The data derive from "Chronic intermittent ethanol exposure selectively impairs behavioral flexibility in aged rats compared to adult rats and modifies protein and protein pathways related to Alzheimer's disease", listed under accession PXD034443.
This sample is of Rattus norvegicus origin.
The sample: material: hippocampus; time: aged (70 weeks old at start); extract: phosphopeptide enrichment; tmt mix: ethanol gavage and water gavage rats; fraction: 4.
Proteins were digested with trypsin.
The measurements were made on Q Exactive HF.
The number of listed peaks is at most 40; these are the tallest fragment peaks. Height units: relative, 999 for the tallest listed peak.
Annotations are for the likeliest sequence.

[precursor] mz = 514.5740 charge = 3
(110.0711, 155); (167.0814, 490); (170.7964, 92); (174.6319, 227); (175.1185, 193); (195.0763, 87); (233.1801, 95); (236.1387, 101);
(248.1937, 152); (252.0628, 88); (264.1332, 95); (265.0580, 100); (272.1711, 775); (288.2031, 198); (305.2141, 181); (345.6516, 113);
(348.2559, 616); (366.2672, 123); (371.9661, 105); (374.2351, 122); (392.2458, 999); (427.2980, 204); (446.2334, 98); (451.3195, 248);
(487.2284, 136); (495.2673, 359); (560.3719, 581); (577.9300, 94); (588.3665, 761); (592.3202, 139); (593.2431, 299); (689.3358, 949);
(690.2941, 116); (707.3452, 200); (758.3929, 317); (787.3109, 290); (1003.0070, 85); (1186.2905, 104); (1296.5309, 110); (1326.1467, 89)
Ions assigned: y1 = 175.1185, y2 = 272.1711, y5 = 593.2431, y6 = 690.2941, y6 2+ = 345.6516, b1 = 392.2458, b3 = 588.3665, y5-H3PO4 = 495.2673, y6-H3PO4 = 592.3202, a3 = 560.3719, PS[Phospho] internal = 265.0580, tag ion = 305.2141
Call: [TMTpro]-SPVPS[Phospho]PPGS[Phospho]PR, probability 99%
Chemical formula: C55[13C]7H103N15[15N]2O24P2
Monoisotopic mass: 1540.7013 Da
Share of listed intensity explained: 45%
Backbone bonds with an ion: 6 of 10
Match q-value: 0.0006